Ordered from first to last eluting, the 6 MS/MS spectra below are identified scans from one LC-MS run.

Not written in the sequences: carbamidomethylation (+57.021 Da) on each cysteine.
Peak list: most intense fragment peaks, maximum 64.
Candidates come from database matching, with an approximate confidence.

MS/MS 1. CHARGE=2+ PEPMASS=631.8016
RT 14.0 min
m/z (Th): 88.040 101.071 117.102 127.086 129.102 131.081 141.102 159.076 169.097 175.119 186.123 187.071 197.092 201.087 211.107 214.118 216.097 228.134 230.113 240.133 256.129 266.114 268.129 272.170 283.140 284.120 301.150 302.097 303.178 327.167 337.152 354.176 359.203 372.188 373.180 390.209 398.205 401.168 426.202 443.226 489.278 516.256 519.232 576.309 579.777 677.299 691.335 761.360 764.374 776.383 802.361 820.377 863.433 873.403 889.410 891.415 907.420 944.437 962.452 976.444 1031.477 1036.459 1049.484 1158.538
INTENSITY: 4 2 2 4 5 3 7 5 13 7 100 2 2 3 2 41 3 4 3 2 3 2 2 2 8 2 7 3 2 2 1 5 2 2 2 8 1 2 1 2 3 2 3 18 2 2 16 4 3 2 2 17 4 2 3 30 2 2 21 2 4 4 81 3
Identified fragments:
ion	m/z
y1 +R	175.119
y2 +Q	303.178
y3 +S	390.209
y4 +V	489.278
y5 +S	576.309
y6 +D	691.335
y7 +E	820.377
y8 +A	891.415
y9 +A	962.452
y10 +S	1049.484
b2 +NV	214.118
b3 +S	301.150
b4 +A	372.188
b5 +A	443.226
y3-NH3	373.180
y7-H2O	802.361
y9-H2O	944.437
y10-H2O	1031.477
b2-NH3	197.092
b3-H2O	283.140
b3-NH3	284.120
b4-H2O	354.176
b5-NH3	426.202
a2	186.123
int SA-CO	131.081
int SA	159.076
int AE	201.087
int SQ	216.097
int SAA	230.113
immonium D	88.040
immonium Q	101.071
Suggested sequence: NVSAAEDSVSQR
Certainty: very high
Could also be: n/a
Formula: C49H83N17O22
Calculated mass: 1261.5899 Da
Species: Homo sapiens
Likely co-fragmented peptide: ADTSQEICSPR (2+), giving b2 187.071, y2 272.170, y3 359.203, y4 519.232, y6 761.360, y8 976.444

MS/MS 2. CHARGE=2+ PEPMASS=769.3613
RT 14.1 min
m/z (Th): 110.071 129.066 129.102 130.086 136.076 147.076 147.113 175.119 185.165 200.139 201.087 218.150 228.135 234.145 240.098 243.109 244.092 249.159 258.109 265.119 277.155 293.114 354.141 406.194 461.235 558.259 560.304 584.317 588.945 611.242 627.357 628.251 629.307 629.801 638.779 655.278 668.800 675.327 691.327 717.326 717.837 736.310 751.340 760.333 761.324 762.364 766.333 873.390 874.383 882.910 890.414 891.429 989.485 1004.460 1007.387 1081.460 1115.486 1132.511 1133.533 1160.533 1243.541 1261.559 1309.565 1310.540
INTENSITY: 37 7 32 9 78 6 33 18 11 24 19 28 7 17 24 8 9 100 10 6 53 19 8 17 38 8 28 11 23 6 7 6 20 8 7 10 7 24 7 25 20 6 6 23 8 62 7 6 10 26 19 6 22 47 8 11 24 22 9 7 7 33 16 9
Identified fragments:
ion	m/z
y1 +K	147.113
y2 +A	218.150
y4 +NE	461.235
y5 +V	560.304
y6 +D	675.327
y7 +S	762.364
y8 +Q	890.414
y9 +N	1004.460
y10 +Q	1132.511
y11 +E	1261.559
b2 +LY	277.155
b3 +E	406.194
y1-H2O	129.102
y1-NH3	130.086
y2-H2O	200.139
y8-NH3	873.390
y10-NH3	1115.486
y10-NH3^2	558.259
y11-H2O	1243.541
a2	249.159
int EA	201.087
int EQ-H2O	240.098
int QN	243.109
int NE	244.092
int EQ	258.109
int YE-CO	265.119
int YE	293.114
immonium Y	136.076
Suggested sequence: LYEQNQSDVNEAK
Certainty: very high
Could also be: n/a
Formula: C64H100N18O26
Calculated mass: 1536.7056 Da
Species: Homo sapiens

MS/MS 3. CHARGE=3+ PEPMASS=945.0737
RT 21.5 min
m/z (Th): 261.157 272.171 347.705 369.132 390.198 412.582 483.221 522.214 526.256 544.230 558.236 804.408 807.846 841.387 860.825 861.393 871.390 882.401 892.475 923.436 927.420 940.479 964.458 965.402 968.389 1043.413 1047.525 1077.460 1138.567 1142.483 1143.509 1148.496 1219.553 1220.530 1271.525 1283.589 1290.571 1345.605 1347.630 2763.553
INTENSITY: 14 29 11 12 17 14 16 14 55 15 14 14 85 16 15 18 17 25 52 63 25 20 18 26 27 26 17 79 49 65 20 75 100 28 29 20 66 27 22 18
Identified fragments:
ion	m/z
y2 +NK	261.157
y3 +E	390.198
y7	861.393
y9 +SE	1077.460
y10 +A	1148.496
y11 +A	1219.553
y12 +A	1290.571
b7	526.256
b12	1043.413
b13 +V	1142.483
b14 +E	1271.525
b11-H2O	968.389
Suggested sequence: PGSAGGVGDCQGVEGSQAAASENEDLENK
Certainty: high
Could also be: n/a
Formula: C111H177N35O50S
Calculated mass: 2832.2104 Da
Species: Homo sapiens

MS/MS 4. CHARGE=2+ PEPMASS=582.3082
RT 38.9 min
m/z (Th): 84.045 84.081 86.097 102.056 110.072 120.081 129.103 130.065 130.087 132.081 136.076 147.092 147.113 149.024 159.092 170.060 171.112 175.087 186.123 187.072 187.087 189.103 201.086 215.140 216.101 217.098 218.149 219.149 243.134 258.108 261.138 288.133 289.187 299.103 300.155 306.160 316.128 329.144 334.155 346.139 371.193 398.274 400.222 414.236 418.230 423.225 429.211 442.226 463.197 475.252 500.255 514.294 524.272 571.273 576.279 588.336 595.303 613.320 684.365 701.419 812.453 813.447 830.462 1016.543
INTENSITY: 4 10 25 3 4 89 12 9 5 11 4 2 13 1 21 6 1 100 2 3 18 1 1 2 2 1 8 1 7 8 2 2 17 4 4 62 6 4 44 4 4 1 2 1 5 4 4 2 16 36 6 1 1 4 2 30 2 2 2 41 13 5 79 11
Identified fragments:
ion	m/z
y1 +K	147.113
y2 +A	218.149
y3 +A	289.187
y4 +E	418.230
y5 +G	475.252
y6 +I	588.336
y7 +L	701.419
y8 +E	830.462
y9 +W	1016.543
b2 +FW	334.155
b3 +E	463.197
b4 +L	576.279
y1-H2O	129.103
y1-NH3	130.087
y4-H2O	400.222
y8-H2O	812.453
a2	306.160
int IG	171.112
int GE	187.072
int EA	201.086
int EL-CO	215.140
int EL	243.134
int GEA	258.108
int WE-CO	288.133
int IGE	300.155
int WE	316.128
int GEAA	329.144
int IGEA	371.193
int WEL	429.211
immonium E-H2O	84.045
immonium K-NH3	84.081
immonium L/I	86.097
immonium E	102.056
immonium F	120.081
immonium W	159.092
Suggested sequence: FWELIGEAAK
Certainty: very high
Could also be: n/a
Formula: C56H82N12O15
Calculated mass: 1162.6023 Da
Species: Homo sapiens

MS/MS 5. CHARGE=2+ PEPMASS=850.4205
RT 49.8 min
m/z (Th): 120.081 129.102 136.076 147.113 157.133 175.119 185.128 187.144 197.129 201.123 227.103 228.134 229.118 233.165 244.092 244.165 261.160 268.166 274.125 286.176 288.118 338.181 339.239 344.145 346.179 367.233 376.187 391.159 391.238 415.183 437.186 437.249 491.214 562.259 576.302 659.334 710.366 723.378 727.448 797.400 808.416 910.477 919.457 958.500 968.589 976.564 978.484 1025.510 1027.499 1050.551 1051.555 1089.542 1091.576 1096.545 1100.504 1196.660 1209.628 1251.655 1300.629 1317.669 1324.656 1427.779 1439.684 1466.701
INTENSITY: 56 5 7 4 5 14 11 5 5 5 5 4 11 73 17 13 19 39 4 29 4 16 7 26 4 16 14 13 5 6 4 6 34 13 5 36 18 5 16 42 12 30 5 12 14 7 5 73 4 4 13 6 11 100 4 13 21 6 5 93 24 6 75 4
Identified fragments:
ion	m/z
y1 +R	175.119
y2 +Y	338.181
y3 +V	437.249
y5 +CL	710.366
y6 +S	797.400
y7 +L	910.477
y8 +D	1025.510
y9 +A	1096.545
y10 +L	1209.628
y11 +D	1324.656
y12 +D	1439.684
b2 +FI	261.160
b3 +D	376.187
b4 +D	491.214
a2	233.165
int LA-CO	157.133
int LA	185.128
int LS	201.123
int ID	229.118
int IDD	344.145
int DDLA	415.183
immonium F	120.081
immonium Y	136.076
Suggested sequence: FIDDLADLSCLVYR
Certainty: very high
Could also be: n/a
Formula: C76H118N18O24S
Calculated mass: 1698.8287 Da
Species: Homo sapiens

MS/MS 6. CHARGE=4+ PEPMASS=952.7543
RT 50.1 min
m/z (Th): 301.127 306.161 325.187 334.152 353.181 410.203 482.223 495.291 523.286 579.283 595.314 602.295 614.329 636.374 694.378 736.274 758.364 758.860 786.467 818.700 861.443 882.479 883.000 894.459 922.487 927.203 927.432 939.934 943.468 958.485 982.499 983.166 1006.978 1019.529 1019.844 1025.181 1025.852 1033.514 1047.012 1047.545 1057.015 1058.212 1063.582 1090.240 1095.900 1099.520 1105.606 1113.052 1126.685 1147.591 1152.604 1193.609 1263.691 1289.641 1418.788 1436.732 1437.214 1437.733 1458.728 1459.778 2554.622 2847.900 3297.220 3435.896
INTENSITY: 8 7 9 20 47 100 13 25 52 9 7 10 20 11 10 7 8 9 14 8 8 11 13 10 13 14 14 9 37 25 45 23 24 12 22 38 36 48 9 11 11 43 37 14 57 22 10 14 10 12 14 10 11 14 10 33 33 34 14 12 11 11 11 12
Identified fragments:
ion	m/z
y9	1063.582
y11 +SL	1263.691
y25^3	982.499
y26^3 +Q	1025.181
y27^3 +V	1058.212
y28^3 +L	1095.900
y30^3 +GI	1152.604
b3 +[-17.0265]-QQL	353.181
b4 +G	410.203
b5 +I	523.286
b6 +L	636.374
a3	325.187
a5	495.291
Suggested sequence: [-17.0265]-QQLGILVQGQEVTRPIIDFEHCSLPEVLNHNLK
Certainty: high
Could also be: n/a
Formula: C169H271N47O51S
Calculated mass: 3806.9778 Da
Species: Homo sapiens

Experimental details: Sample origin: Homo sapiens. The experiment used HCD for fragmentation.